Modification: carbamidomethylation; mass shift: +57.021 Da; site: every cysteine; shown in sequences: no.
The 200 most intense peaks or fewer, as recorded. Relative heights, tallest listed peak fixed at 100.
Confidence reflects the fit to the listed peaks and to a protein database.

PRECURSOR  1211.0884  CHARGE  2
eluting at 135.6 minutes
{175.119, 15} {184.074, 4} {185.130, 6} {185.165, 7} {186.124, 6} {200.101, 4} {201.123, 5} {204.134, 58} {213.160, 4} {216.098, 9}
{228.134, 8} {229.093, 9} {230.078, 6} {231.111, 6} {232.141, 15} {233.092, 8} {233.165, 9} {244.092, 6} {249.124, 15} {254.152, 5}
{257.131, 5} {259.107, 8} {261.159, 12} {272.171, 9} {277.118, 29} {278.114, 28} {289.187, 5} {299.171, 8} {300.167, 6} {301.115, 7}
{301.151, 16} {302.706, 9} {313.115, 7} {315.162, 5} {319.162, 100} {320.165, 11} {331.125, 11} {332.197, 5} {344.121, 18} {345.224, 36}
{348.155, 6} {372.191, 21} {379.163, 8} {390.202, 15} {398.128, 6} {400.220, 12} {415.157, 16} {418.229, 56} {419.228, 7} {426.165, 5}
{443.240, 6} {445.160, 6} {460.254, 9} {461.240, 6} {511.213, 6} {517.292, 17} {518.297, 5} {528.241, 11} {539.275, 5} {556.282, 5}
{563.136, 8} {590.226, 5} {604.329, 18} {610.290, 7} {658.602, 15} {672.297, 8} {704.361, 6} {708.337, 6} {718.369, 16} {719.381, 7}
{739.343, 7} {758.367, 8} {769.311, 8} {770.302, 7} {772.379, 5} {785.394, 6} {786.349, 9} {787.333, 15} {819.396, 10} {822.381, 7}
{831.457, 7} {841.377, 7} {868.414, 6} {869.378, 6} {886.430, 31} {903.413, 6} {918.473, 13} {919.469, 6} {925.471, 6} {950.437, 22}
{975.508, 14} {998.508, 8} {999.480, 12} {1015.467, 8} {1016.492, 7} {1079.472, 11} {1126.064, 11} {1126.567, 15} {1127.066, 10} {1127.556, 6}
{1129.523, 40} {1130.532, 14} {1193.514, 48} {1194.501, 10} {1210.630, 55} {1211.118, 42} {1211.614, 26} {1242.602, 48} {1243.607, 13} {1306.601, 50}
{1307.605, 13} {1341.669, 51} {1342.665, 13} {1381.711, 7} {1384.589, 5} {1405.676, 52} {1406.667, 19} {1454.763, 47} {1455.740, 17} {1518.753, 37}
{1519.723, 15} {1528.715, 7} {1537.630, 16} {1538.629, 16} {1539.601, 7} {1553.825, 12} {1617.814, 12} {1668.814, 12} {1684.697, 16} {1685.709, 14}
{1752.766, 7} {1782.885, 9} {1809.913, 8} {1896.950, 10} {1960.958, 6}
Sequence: EFLANNDVIVINEGANTM(+15.99)DIGR (prob. 0.99)
Modified residues: oxidation on M18; Monoisotopic mass: 2420.1642 Da; Bond coverage: 16 of 21; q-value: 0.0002; Protein: 2-hydroxyacyl-CoA lyase (hacl-1, Q17474); Species: Caenorhabditis elegans; Observed mass: 2420.162 Da; Order taken from the database: E1-F2, N5-D7, G14-A15, T17-M18
Matched peaks:
- 1405.676: y13
- 1341.669: y13-CH4SO
- 1306.601: y12
- 1193.514: y11
- 1242.602: y12-CH4SO
- 1454.763: y14-CH4SO
- 1129.523: y11-CH4SO
- 1518.753: y14
- 345.224: y3
- 277.118: b2
- 950.437: y9
- 372.191: b3-H2O
- 1406.667: y13 M+1
- 344.121: int NND
- 415.157: int ANND
- 390.202: b3
- 249.124: a2
- 787.333: b7-NH3
- 232.141: y2
- 175.119: y1
- 1130.532: y11-CH4SO M+1
- 1307.605: y12 M+1
- 1342.665: y13-CH4SO M+1
- 1243.607: y12-CH4SO M+1
- 999.480: b9-NH3
- 1553.825: y15-CH4SO
- 1617.814: y15
- 1079.472: y10
- 1896.950: y18-CH4SO
- 460.254: y4
- 786.349: b7-H2O
- 998.508: b9-H2O
- 299.171: int LAN
- 259.107: b2-H2O
- 672.297: b6-NH3
- 1016.492: b9
- 301.115: int NEG
- 822.381: y7
- 903.413: b8
- 1960.958: y18
- 708.337: y6
- 461.240: b4
- 332.197: int FLA

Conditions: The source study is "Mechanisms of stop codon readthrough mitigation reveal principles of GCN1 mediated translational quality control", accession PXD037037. Species listed for the study: Caenorhabditis elegans and Homo sapiens. Enzymatic digestion was performed using trypsin. Acquisition: HCD on Q Exactive HF.